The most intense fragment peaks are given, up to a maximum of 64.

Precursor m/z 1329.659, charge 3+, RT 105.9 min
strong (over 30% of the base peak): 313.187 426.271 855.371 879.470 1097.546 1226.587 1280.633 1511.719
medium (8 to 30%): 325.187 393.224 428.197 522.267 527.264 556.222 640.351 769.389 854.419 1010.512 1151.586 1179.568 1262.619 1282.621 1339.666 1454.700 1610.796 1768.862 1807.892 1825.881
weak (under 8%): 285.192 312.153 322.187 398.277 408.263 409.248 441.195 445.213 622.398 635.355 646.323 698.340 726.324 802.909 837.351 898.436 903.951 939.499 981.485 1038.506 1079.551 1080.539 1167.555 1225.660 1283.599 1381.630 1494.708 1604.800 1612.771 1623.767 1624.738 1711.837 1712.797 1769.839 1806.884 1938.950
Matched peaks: 322.187 [y2 +FR], 393.224 [y3 +A], 522.267 [y4 +E], 635.355 [y5 +I], 879.470 [y7 +PF], 1010.512 [y8 +M], 1097.546 [y9 +S], 1226.587 [y10 +E], 1339.666 [y11 +I], 1454.700 [y12 +D], 1511.719 [y13 +G], 1610.796 [y14 +V], 1711.837 [y15 +T], 1768.862 [y16 +G], 1825.881 [y17 +G], 1938.950 [y18 +L], 313.187 [b3 +QAL], 426.271 [b4 +I], 622.398 [b6 +PV], 981.485 [b9 +DED], 1038.506 [b10 +G], 1151.586 [b11 +L], 1280.633 [b12 +E], 1604.800 [b15 +PQV], 1806.884 [b17 +CV], 1494.708 [y13-NH3], 1807.892 [y17-H2O], 408.263 [b4-H2O], 409.248 [b4-NH3], 1262.619 [b12-H2O], 285.192 [a3], 398.277 [a4], 312.153 [int PVD], 325.187 [int PQV], 428.197 [int PQVC], 441.195 [int PVDE], 445.213 [int CVIE], 527.264 [int PQVCV], 556.222 [int PVDED], 640.351 [int PQVCVI]
Suggested sequence: QALIPVDEDGLEPQVCVIELGGTVGDIESMPFIEAFR
Posterior probability: 0.99
Other possibilities: -
Modifications: none
Chemical formula: C177H280N42O58S2
Share of listed intensity explained: 78%
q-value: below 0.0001
Source protein: CTP synthase 1 (CTPS1, P17812)
Observed mass: 3985.955 Da
Residues the ladder does not order: Q1-L3, P5-V6, D7-D9, P13-V15, C16-V17, I18-E19, P31-F32, F36-R37

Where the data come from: Organism: Homo sapiens. The sample: strain: HEK293; material: cell lysate; extract: GFP-Trap affinity pull-down. Digestion enzyme: trypsin. Recorded with HCD fragmentation (instrument: Q Exactive HF-X).